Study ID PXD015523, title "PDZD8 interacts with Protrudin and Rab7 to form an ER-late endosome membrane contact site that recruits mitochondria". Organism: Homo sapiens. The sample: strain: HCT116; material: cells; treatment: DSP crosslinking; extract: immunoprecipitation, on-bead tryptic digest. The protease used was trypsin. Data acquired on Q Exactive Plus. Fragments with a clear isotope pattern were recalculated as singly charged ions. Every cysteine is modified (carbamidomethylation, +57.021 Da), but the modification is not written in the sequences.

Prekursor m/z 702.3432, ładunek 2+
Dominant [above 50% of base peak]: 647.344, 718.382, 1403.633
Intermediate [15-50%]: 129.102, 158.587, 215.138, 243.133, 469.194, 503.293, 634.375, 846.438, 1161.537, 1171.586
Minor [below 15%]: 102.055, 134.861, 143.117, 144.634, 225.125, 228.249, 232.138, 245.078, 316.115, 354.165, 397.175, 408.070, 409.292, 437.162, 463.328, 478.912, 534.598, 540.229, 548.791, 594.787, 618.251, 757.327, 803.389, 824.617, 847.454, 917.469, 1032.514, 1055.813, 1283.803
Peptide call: ELEDAQAGSGTIGR
Conf.: high, 99%
Calculated mass: 1402.6688 Da; Matched intensity: 57%; Bond coverage: 8 of 13; Protein's organism: Homo sapiens
Peaks accounted for:
102.055 → a1+
215.138 → a2+
225.125 → b2-H2O+
232.138 → y2+
243.133 → b2+
245.078 → internal ED
354.165 → b3-H2O+
469.194 → b4-H2O+
503.293 → y5+
540.229 → b5-H2O+
647.344 → y7+
718.382 → y8+
757.327 → b7+
846.438 → y9+
917.469 → y10+
1032.514 → y11+
1161.537 → y12+